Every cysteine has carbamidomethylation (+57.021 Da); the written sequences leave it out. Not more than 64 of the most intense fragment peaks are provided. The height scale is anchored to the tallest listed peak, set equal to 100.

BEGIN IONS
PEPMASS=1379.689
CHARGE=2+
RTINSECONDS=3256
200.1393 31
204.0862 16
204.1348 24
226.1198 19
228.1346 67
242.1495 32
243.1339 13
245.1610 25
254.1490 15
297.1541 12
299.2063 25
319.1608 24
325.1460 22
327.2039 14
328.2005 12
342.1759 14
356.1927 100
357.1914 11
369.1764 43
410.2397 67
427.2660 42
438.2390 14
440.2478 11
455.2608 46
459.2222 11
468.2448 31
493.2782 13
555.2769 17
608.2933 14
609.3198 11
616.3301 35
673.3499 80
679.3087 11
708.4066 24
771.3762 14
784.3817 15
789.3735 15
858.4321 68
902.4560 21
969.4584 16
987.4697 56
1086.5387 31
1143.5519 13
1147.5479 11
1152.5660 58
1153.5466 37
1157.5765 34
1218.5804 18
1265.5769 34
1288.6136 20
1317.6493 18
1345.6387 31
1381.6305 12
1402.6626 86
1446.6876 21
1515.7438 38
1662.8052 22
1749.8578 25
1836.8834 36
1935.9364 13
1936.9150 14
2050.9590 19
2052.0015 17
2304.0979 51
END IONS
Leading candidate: GGIQVPGVDVSSFLGGMAVEGQGPSLDGK - 0.99
Modifications: none; Molecular formula: C119H192N32O41S; Calculated monoisotopic mass: 2757.3643 Da; Share of listed intensity explained: 69%; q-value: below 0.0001; Taxon: Bos taurus
What each peak is: b4 356.1927; y15 1402.6626; y7 673.3499; y9 858.4321; b3 228.1346; y24^2 1152.5660; y10 987.4697; y24 2304.0979; b5 455.2608; int(PGVD) 369.1764; a5 427.2660; y16 1515.7438; y19 1836.8834; y6 616.3301; y12 1157.5765; int(IQ) 242.1495; y11 1086.5387; a3 200.1393; y14 1345.6387; int(PGVDV) 468.2448; y18 1749.8578; b8 708.4066; y2 204.1348; y3 319.1608; y17 1662.8052; y13 1288.6136; y21 2050.9590; int(PGVDVS) 555.2769; y10-H2O 969.4584; y8-NH3 784.3817; int(VPG) 254.1490; b5-NH3 438.2390; y20 1935.9364; y24-H2O^2 1143.5519

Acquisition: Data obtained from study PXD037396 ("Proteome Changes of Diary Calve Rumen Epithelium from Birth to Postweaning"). The sample originates from Bos taurus. Experimental condition: strain: Holstein; material: rumen epithelium. The proteins had been digested by trypsin. Recorded with HCD fragmentation (instrument: Q Exactive HF).